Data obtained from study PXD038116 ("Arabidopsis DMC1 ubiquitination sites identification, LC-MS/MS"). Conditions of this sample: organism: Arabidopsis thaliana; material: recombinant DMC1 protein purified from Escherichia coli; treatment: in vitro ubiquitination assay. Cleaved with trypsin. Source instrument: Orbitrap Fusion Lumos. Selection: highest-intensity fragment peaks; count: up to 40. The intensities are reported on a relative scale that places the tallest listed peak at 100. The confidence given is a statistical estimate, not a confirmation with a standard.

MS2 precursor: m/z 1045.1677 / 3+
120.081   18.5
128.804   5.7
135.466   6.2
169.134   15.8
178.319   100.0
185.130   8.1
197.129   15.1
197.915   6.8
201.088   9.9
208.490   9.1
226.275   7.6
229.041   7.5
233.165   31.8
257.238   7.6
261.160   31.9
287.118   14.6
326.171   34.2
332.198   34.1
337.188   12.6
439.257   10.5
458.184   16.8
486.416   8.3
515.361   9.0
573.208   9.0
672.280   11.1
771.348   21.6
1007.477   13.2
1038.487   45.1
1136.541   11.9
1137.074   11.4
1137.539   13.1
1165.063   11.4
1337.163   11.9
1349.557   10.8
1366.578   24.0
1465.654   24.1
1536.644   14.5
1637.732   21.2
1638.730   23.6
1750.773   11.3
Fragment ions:
287.118: y2 +HM
201.088: y3^2 +N
458.184: y4 +G
573.208: y5 +D
672.280: y6 +V
771.348: y7 +V
1007.477: y9 +HV
1366.578: y12 +EDD
1465.654: y13 +V
1637.732: y15 +TA
1038.487: y19^2
1136.541: y21^2 +PV
1165.063: y22^2 +G
261.160: b2 +FL
332.198: b3 +A
1349.557: y12-NH3
233.165: a2
169.134: internal PV-CO
185.130: internal LA
197.129: internal PV
326.171: internal PVE
439.257: internal PVEI
120.081: imm F
1638.730: y15 isotope
Rank 1: FLAETDQGPVPVEITAVEDDHVVVDGNHM
Assignment confidence: very high, 99%
Formula: C136H209N35O48S
Matched intensity: 66%
Stretches of unproven order: F1-L2, E4-Q7, P9-V10, P11-I14, T15-A16, E18-D20, H21-V22, H28-M29